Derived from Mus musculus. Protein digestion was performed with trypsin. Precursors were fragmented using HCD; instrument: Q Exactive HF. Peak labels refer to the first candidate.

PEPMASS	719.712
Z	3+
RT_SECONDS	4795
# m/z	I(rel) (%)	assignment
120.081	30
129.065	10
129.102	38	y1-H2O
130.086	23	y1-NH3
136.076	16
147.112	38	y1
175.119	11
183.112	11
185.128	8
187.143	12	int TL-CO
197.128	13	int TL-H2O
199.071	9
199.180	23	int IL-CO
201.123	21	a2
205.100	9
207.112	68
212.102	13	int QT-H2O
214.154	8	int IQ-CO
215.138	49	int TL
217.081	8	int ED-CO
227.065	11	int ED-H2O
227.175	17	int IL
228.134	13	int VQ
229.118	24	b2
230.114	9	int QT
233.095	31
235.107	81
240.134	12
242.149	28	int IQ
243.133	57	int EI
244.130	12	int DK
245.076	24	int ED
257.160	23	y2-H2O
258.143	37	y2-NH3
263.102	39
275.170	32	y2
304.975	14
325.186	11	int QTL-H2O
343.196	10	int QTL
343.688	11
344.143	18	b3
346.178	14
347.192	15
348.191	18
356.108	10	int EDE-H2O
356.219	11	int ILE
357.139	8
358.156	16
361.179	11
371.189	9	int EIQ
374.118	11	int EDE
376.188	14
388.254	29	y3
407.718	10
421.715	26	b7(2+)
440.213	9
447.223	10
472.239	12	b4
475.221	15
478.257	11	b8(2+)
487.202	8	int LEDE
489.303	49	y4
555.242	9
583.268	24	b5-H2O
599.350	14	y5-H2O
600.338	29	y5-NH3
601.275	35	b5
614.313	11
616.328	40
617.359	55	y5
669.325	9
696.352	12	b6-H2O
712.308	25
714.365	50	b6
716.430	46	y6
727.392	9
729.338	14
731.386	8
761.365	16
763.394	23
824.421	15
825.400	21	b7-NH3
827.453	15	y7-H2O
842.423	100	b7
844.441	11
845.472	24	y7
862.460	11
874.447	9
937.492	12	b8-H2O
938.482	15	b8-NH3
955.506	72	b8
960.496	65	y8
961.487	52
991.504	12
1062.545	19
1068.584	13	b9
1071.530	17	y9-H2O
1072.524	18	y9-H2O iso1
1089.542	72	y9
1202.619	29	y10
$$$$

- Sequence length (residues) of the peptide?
  Peptide length = 18 residues.

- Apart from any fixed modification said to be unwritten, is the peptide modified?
  Modifications to report: none.

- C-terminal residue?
  K, that is, lysine.

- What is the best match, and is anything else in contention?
  1. LDDKEIQILEDEVQTLQK (99%)